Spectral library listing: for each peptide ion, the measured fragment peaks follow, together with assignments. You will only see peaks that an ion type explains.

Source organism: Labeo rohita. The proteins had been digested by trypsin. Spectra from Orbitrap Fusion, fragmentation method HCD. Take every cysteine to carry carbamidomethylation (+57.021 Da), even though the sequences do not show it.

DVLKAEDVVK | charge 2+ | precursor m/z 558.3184
129.101:100.0 y1-H2O / 130.085:31.0 y1-NH3 / 147.112:57.3 y1 / 187.106:67.0 a2 / 215.101:35.0 b2 / 242.185:18.6 internal LK / 246.179:14.2 y2 / 394.727:17.4 y7²⁺ /
451.269:24.2 y8²⁺ / 656.358:11.7 b6 / 660.354:51.4 y6 / 788.448:47.2 y7 / 870.440:16.3 b8 / 901.528:33.3 y8
Certainty: very high